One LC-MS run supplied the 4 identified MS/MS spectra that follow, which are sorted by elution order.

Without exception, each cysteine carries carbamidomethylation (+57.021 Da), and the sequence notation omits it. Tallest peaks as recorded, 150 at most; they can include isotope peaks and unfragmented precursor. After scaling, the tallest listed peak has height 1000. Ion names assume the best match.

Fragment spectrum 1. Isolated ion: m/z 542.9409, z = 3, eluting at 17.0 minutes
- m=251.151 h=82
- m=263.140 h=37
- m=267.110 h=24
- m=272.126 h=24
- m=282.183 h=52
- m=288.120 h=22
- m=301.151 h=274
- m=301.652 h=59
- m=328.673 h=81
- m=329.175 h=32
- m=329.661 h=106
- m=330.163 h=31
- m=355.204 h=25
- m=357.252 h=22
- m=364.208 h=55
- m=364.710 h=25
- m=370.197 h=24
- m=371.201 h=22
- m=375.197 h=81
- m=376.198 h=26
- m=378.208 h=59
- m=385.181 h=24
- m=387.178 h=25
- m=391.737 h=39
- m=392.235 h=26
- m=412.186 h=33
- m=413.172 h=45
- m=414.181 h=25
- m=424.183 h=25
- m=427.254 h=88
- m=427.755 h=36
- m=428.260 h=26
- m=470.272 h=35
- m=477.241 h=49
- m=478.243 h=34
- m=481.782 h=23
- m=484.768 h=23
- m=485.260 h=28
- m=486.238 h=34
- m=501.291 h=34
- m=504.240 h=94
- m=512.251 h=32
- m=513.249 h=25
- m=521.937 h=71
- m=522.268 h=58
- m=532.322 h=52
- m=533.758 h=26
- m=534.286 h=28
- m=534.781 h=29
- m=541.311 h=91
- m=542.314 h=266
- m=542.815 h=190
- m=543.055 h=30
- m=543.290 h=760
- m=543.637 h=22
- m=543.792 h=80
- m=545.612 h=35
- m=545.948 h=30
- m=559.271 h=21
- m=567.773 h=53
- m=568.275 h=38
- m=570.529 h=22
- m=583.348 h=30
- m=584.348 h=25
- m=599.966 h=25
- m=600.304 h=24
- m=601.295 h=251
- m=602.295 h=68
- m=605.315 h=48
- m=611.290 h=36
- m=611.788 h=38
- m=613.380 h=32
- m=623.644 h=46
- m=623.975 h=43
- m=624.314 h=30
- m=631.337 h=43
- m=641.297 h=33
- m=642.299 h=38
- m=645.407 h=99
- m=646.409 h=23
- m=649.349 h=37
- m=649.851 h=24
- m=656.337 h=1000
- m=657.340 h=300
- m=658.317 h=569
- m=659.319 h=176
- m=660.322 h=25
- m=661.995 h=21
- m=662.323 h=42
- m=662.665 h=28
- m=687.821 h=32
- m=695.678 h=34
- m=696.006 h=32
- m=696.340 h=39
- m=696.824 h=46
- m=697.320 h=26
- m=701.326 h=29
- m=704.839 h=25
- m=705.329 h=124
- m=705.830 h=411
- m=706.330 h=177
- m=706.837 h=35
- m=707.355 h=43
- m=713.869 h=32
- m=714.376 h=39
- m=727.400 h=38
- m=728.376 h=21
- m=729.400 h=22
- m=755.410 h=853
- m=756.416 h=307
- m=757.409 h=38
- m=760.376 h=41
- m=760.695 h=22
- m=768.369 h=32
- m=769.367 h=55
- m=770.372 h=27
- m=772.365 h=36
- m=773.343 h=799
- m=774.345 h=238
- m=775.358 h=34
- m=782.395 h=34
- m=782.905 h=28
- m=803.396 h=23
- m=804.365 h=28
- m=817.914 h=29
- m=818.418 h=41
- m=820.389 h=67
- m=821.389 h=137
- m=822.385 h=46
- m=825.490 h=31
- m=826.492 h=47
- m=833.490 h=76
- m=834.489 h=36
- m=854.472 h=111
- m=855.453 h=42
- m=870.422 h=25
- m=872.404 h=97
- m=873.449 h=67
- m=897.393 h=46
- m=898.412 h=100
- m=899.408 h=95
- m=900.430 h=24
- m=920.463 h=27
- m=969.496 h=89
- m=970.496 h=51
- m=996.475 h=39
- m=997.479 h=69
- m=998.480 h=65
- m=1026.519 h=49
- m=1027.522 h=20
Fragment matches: internal VDG (272.126) | y5^2 (301.151) | y5^2 isotope (301.652) | b6^2 (328.673) | b6^2 isotope (329.175) | y6^2 (329.661) | y6^2 isotope (330.163) | y3 (375.197) | y3 isotope (376.198) | b7^2 (378.208) | y7^2 (387.178) | b4 (470.272) | y9-H2O^2 (477.241) | b9^2 (485.260) | y9^2 (486.238) | y4 (504.240) | b5 (541.311) | y5 (601.295) | y5 isotope (602.295) | y6-NH3 (641.297) | b6 (656.337) | b6 isotope (657.340) | y6 (658.317) | y6 isotope (659.319) | y6 2nd isotope (660.322) | b7 (755.410) | b7 isotope (756.416) | y7 (773.343) | y7 isotope (774.345) | b8 (854.472) | y8 (872.404) | b9 (969.496) | b9 isotope (970.496) | b10 (1026.519) | b10 isotope (1027.522)
Best candidate: VRDVADVVDGPEEAR
Posterior probability: 0.99
PTMs: none
Share of listed intensity explained: 50%
Bonds covered: 9 of 14
Protein: RND transporter, hydrophobe/amphiphile efflux-1 (HAE1) family (MXAN_2967, Q1D847)
Neutral mass: 1625.801 Da
Looks chimeric with: HIHLPEPIK [z=2] - b2 (251.151) | y3 (357.252) | b4 (501.291) | y5 (583.348) | y7 (833.490)

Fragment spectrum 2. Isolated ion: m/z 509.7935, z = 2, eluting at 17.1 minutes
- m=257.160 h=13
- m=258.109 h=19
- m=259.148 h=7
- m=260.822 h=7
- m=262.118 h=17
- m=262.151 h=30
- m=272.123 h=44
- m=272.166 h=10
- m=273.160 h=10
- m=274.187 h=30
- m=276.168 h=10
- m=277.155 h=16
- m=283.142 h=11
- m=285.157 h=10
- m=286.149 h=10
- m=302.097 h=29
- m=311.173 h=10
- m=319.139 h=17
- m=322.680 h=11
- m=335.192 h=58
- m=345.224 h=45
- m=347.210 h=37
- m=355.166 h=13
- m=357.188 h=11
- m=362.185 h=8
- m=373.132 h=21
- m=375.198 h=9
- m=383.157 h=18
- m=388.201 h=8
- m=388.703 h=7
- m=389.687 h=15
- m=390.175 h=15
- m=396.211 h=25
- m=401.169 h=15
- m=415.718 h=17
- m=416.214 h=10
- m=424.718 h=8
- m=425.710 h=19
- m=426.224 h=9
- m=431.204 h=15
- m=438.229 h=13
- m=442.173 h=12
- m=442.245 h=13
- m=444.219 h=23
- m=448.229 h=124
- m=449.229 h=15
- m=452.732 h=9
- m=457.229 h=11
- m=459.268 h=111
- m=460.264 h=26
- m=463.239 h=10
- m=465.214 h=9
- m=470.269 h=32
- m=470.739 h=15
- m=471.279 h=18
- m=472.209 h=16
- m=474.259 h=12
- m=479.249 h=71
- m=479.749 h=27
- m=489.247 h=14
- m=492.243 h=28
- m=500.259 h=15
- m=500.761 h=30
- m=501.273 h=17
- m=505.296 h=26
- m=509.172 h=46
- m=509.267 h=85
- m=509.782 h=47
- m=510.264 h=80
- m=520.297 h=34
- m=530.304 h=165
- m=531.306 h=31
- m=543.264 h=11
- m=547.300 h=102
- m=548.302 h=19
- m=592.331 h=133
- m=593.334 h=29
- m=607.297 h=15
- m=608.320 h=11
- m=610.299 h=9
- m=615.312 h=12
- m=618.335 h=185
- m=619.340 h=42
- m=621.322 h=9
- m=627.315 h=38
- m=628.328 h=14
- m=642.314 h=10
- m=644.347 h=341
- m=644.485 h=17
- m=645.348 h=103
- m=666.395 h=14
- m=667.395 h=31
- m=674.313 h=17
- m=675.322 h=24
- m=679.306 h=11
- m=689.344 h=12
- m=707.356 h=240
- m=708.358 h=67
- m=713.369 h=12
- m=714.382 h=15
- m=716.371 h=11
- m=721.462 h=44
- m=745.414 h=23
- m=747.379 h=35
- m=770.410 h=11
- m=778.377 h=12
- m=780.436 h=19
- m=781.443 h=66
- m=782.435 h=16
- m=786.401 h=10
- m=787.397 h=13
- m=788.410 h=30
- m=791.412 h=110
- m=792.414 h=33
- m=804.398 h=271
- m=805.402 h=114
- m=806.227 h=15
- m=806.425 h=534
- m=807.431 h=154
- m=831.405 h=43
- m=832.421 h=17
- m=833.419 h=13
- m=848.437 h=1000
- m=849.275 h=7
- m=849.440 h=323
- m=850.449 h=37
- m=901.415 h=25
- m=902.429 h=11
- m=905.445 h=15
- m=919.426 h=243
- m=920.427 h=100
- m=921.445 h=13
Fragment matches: y3 (335.192) | y5 (505.296) | y6 (592.331) | y6 isotope (593.334) | y7-H2O (689.344) | y7 (707.356) | y7 isotope (708.358) | y8-H2O (788.410) | y8 (806.425) | y8 isotope (807.431)
Best candidate: VLVDSGLSTK
Posterior probability: 0.99
PTMs: none
Share of listed intensity explained: 19%
Bonds covered: 5 of 9
Neutral mass: 1017.572 Da
Looks chimeric with: VDGEAVWSR [z=2] - y2 (262.151) | b3 (272.123) | b4 (401.169) | y3 (448.229) | y4 (547.300) | y5 (618.335) | y6 (747.379) | y7 (804.398) | y8 (919.426)

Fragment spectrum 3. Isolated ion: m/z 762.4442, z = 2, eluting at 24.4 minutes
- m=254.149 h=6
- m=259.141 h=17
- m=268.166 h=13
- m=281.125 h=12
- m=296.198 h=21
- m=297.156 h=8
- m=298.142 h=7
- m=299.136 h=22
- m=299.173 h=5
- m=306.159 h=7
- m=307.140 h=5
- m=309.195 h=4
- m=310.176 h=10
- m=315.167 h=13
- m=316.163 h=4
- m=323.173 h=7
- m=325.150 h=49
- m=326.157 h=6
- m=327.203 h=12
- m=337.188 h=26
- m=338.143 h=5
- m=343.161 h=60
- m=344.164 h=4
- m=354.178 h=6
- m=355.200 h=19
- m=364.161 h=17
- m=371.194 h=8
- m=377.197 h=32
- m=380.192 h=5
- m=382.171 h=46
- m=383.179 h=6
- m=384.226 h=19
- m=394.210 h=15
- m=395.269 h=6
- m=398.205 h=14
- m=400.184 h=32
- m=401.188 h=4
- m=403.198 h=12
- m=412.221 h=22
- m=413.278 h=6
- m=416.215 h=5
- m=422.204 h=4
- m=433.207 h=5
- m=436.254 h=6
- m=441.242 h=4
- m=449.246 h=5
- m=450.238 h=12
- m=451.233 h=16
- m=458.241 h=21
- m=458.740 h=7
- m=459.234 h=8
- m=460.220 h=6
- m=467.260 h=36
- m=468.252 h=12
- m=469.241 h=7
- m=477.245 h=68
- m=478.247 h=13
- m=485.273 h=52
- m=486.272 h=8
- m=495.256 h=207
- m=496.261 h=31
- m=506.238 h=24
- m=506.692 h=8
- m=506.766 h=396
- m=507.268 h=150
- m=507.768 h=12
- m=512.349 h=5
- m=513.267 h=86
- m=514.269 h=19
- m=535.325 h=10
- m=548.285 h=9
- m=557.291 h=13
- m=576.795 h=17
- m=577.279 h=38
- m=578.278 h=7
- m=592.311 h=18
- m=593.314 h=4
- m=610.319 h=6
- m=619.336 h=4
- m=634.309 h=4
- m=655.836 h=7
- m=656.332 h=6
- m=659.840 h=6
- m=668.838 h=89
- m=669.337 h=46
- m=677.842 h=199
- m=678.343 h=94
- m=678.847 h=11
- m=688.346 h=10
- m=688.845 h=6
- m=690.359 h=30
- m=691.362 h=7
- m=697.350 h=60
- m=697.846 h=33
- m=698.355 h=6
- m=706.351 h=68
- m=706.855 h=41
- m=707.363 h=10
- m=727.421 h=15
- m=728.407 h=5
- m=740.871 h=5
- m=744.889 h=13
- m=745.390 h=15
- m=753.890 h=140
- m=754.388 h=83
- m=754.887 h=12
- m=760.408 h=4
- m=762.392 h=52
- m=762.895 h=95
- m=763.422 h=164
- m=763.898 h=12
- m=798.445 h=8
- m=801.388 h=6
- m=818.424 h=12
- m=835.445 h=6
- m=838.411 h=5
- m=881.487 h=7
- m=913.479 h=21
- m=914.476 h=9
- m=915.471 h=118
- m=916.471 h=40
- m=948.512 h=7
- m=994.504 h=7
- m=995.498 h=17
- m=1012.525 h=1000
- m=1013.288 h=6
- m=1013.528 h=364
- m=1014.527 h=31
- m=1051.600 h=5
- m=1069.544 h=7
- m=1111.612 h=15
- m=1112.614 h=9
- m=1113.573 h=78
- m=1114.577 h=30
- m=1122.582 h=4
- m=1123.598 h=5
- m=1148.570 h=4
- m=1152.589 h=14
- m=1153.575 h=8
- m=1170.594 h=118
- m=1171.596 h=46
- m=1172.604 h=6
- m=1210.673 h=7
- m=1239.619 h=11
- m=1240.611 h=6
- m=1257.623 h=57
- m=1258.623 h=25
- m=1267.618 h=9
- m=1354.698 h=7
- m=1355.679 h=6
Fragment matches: b3-H2O (296.198) | internal AQV (299.173) | internal APAN (354.178) | b4-H2O (395.269) | b4 (413.278) | y10^2 (506.766) | y10^2 isotope (507.268) | y10^2 2nd isotope (507.768) | b5 (512.349) | y7 (727.421) | y8 (798.445) | y9 (913.479) | y9 isotope (914.476) | y10-NH3 (995.498) | y10 (1012.525) | y10 isotope (1013.528) | y10 2nd isotope (1014.527) | y11 (1111.612) | y11 isotope (1112.614) | y12 (1210.673)
Best candidate: LTVVVVDAPANAQVK
Posterior probability: 0.90
PTMs: none
Share of listed intensity explained: 39%
Bonds covered: 6 of 14
Protein: BatD protein (MXAN_5660, Q1D0M5)
Neutral mass: 1522.874 Da
Looks chimeric with: LGPSGTPPQLAEAMR [z=2] - b3 (268.166) | y2 (306.159) | b4 (355.200) | y3 (377.197) | b5 (412.221) | y4 (506.238) | b6 (513.267) | y5 (577.279) | b7 (610.319) | y6 (690.359) | y7 (818.424) | y8 (915.471) | b10 (948.512) | y10 (1113.573) | y11 (1170.594) | y12 (1257.623)

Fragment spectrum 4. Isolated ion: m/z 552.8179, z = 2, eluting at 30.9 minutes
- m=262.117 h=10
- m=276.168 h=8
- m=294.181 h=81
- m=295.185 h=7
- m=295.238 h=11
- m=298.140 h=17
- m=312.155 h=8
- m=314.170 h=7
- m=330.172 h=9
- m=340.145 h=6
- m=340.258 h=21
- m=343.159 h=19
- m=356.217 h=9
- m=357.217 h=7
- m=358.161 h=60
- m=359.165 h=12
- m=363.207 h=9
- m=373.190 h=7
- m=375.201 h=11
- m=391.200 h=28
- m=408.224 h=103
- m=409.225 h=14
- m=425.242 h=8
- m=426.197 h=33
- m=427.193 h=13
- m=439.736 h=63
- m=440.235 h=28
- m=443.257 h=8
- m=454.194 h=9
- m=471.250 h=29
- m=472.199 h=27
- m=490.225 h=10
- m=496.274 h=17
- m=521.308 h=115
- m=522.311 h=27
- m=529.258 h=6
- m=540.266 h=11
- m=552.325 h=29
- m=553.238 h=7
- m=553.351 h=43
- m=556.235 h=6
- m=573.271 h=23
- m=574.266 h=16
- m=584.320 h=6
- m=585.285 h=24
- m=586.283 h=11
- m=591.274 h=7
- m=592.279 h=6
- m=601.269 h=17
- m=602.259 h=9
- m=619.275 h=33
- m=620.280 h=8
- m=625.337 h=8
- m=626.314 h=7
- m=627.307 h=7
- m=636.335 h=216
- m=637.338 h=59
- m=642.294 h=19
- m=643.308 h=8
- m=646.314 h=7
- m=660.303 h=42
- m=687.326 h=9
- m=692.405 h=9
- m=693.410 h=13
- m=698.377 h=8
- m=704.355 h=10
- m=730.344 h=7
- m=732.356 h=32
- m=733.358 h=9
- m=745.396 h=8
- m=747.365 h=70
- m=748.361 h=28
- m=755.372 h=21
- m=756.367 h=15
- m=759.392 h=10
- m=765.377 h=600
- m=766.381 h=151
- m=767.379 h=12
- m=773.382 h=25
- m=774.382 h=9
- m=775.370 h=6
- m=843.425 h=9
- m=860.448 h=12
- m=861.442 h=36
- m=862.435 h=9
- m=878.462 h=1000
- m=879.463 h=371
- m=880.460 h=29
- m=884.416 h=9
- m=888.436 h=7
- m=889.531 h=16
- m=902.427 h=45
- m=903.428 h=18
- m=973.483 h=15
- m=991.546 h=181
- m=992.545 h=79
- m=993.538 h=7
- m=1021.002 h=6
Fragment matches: internal NF (262.117) | y2-H2O (276.168) | y2 (294.181) | y2 isotope (295.185) | b3 (340.258) | internal DLN (343.159) | internal LIE (356.217) | internal IED (358.161) | internal IED isotope (359.165) | internal LNF (375.201) | y3-NH3 (391.200) | y3 (408.224) | y3 isotope (409.225) | y7^2 (439.736) | y7^2 isotope (440.235) | y8^2 (496.274) | y4 (521.308) | y4 isotope (522.311) | y5 (636.335) | y5 isotope (637.338) | y6-H2O (747.365) | y6 (765.377) | y6 isotope (766.381) | y6 2nd isotope (767.379) | y7-H2O (860.448) | y7-NH3 (861.442) | y7 (878.462) | y7 isotope (879.463) | y7 2nd isotope (880.460) | y8 (991.546) | y8 isotope (992.545)
Best candidate: LLIEDLNFK
Posterior probability: 0.99
PTMs: none
Share of listed intensity explained: 79%
Bonds covered: 7 of 8
Protein: Energy-dependent translational throttle protein EttA (mac1, Q1DEU5)
Neutral mass: 1103.621 Da

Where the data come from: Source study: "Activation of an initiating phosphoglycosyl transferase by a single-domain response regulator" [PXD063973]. Organism(s): Myxococcus xanthus DK 1622. Sample conditions: strain: DK1622 background; material: cells. Peptides were generated by digestion with trypsin. The instrument in this experiment was Orbitrap Exploris 480; ions were fragmented by HCD.